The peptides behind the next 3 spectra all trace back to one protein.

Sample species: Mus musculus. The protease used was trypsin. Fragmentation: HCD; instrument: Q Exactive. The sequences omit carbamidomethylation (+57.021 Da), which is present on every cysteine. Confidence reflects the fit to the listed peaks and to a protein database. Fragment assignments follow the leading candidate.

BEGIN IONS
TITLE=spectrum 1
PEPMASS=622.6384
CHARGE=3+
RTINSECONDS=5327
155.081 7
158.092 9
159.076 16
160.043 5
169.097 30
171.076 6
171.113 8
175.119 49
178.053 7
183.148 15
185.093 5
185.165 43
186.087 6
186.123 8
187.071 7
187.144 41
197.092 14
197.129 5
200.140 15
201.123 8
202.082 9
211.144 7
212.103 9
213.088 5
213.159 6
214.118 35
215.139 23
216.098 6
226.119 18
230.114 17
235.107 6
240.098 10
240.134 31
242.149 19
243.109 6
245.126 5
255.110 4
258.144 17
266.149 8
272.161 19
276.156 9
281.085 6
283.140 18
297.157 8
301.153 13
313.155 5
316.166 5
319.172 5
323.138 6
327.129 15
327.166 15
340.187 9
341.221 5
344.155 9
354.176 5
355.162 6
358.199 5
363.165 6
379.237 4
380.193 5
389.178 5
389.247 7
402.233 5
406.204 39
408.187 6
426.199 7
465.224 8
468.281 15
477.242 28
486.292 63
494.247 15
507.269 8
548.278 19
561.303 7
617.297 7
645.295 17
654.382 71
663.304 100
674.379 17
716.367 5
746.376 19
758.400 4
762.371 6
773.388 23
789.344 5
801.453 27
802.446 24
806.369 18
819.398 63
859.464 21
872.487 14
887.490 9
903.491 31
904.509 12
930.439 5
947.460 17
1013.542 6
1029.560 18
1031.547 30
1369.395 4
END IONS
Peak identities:
y1 +R	175.119
y3 +SG	319.172
y4 +S	406.204
y5 +A	477.242
y6 +A	548.278
y7 +S(fo)	663.304
y8 +V	762.371
y9 +G	819.398
y10 +Q	947.460
b2 +EK	258.144
b7	806.369
y1-NH3	158.092
y4-NH3	389.178
y7-H2O	645.295
y10-H2O^2	465.224
b2-H2O	240.134
b3-H2O	297.157
b4-H2O	426.199
b7-NH3	789.344
internal AAS-H2O	212.103
internal AAS	230.114
internal FTN	363.165
Peptide: EKGEFTNLQGVS(fo)AASSGR
Est. probability: 90%

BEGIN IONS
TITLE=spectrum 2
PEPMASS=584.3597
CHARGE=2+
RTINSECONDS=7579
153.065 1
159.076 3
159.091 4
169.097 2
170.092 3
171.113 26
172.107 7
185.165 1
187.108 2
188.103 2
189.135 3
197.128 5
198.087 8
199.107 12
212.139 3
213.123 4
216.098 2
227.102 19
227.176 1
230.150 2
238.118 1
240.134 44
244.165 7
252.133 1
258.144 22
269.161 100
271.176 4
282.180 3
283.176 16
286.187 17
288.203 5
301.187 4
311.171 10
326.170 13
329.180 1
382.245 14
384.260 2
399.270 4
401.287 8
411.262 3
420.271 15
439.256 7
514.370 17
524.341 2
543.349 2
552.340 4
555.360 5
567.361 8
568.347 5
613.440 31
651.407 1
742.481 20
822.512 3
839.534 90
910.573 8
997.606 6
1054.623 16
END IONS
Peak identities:
y1 +R(me)	189.135
y2 +V	288.203
y3 +L	401.287
y4 +L	514.370
y5 +V	613.440
y6 +E	742.481
y7 +P	839.534
y7^2	420.271
y8 +A	910.573
y9 +S	997.606
y10 +G	1054.623
b2 +LG	171.113
b3 +S	258.144
b4 +A	329.180
y1-NH3	172.107
y2-NH3	271.176
y3-NH3	384.260
y7-NH3	822.512
y7-H2O^2	411.262
b3-H2O	240.134
b4-H2O	311.171
a3	230.150
a4	301.187
internal SA	159.076
internal AP	169.097
internal GSA-H2O	198.087
internal PE-CO	199.107
internal GSA	216.098
internal PE	227.102
internal LL	227.176
internal PEV	326.170
internal PEVL	439.256
internal PEVLL	552.340
internal PEVLLV	651.407
Peptide: LGSAPEVLLVR(me)
Est. probability: 90%

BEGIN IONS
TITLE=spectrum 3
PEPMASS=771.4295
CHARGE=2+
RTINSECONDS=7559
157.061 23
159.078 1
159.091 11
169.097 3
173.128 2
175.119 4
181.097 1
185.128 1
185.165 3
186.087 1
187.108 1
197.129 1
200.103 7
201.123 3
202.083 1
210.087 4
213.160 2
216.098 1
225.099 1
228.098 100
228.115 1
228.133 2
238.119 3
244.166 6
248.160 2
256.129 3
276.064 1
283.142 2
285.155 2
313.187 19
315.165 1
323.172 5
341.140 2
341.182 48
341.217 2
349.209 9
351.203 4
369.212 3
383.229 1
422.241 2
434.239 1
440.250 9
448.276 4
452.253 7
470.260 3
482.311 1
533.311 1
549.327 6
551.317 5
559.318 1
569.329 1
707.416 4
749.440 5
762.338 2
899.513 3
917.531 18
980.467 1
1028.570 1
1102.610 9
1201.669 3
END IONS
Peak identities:
y2 +TK	248.160
y3 +T	349.209
y4 +V	448.276
y5 +T	549.327
y7 +SL	749.440
y9 +PA	917.531
y11 +GQ	1102.610
y12 +V	1201.669
b1 +(fo)-Q	157.061
b2 +A	228.098
b3 +L	341.182
b4 +V	440.250
y9-H2O	899.513
y10-NH3	1028.570
b2-H2O	210.087
b3-H2O	323.172
b4-H2O	422.241
a2	200.103
a3	313.187
internal AS	159.078
internal PA	169.097
internal SL-CO	173.128
internal AL	185.128
internal LV-CO	185.165
internal GQ	186.087
internal SL	201.123
internal LV	213.160
internal PAS-H2O	238.119
internal PAS	256.129
internal GQP	283.142
internal VGQ	285.155
internal ALVG	341.217
internal PASL	369.212
internal PASLT	470.260
internal PASLTV	569.329
Peptide: (fo)-QALVGQPASLTVTTK
Est. probability: 90%

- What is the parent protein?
  Tripartite motif-containing protein 3 (Trim3, Q9R1R2).

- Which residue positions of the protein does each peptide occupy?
  LGSAPEVLLVR (261-271), QALVGQPASLTVTTK (334-348), EKGEFTNLQGVSAASSGR (482-499).

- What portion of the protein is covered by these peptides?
  44 out of 744 residues (6%).